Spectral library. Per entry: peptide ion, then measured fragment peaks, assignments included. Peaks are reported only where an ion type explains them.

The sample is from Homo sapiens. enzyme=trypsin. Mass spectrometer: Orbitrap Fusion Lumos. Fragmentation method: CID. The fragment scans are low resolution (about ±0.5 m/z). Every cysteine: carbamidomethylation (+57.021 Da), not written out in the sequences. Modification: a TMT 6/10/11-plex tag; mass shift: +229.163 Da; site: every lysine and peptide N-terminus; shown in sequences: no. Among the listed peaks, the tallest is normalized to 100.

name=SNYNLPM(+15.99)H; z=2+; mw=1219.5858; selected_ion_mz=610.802
m/z	intensidade	atribuição
285.19	2	y2-H2O
303.21	2	y2
382.23	3	y3-H2O
400.18	42	y3
513.28	4	y4
594.41	4	b3
602.08	17	precursor-H2O++
708.39	15	b4
793.53	7	a5
821.52	100	b5
918.53	3	b6
1065.63	23	b7
//
Estimated confidence: 99%

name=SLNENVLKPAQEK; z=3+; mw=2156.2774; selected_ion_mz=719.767
m/z	intensidade	atribuição
376.35	7	y1
505.34	4	y2
579.96	10	y6++
633.38	5	y3
636.40	8	y7++
673.42	6	b4
679.03	100	b8++
686.05	4	y8++
714.04	6	precursor-H2O+++
742.97	7	y9++
763.07	4	b10++
787.47	8	b5
801.46	66	y5
802.43	10	y5 13C
807.62	4	y10++
827.20	5	b11++
864.64	5	y11++
886.53	8	b6
891.62	9	b12++
921.12	6	y12++
1158.74	4	y6
1356.87	4	b8
//
Estimated confidence: 99%